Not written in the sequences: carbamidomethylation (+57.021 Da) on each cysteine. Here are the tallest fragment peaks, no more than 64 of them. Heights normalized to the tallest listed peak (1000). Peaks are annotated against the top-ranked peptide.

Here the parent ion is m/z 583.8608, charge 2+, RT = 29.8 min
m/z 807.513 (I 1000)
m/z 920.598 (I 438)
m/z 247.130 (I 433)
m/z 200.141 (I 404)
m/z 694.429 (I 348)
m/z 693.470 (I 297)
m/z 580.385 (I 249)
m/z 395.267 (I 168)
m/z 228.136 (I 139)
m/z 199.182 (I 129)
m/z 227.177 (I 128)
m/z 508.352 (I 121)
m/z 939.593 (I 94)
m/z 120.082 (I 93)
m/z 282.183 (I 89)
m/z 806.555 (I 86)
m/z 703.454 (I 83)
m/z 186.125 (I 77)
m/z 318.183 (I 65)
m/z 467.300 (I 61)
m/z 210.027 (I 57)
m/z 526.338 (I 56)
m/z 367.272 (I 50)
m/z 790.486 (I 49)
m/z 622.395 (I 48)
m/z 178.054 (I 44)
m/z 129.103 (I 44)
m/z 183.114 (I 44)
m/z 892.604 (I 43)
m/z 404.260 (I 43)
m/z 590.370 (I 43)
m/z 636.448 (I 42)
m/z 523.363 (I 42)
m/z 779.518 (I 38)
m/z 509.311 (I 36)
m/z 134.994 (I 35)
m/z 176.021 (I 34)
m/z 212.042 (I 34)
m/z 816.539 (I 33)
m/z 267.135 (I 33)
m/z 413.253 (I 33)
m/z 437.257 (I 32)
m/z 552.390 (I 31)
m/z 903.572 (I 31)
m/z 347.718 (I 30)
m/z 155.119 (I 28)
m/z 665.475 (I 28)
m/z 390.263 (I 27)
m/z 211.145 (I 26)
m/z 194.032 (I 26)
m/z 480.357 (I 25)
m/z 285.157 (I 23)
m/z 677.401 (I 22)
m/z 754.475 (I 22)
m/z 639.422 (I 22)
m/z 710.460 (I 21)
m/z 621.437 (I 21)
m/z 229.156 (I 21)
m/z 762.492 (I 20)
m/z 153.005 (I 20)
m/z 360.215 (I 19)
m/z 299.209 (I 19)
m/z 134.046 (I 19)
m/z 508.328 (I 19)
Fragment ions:
* 807.51 = b8
* 920.60 = b9
* 247.13 = y2
* 200.14 = a2
* 694.43 = b7
* 395.27 = PLAI internal
* 228.14 = b2
* 199.18 = II-28 internal
* 227.18 = II internal
* 508.35 = PLAII internal
* 939.59 = y9
* 282.18 = PLA internal
* 186.13 = GK internal
* 790.49 = b8-17
* 892.60 = a9
* 404.26 = b8^2
* 779.52 = a8
* 413.25 = b4
* 903.57 = b9-17
* 347.72 = b7^2
* 211.15 = PL internal
* 285.16 = b3
* 677.40 = b7-17
* 754.48 = y7
* 621.44 = PLAIIL internal
* 360.22 = y3
* 299.21 = IGK internal
* 134.05 = y1
Rank 1: NIGKPLAIILD
Reliability: moderate, 75%
Also possible: NIGKLPAIILD - very low, 25%
The order of two neighbouring residues is in doubt.
Measured neutral mass: 1165.707 Da

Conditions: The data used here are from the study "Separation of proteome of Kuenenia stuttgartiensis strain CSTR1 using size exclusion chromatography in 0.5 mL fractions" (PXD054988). Sample: Candidatus Kuenenia stuttgartensis. The sample: run type: fraction series; strain: CSTR1; material: cell extract; extract: size exclusion fraction F3 (0.5 mL); fraction: F3. Protease for the digest: trypsin. Fragment spectra were generated by HCD and measured on Orbitrap Fusion.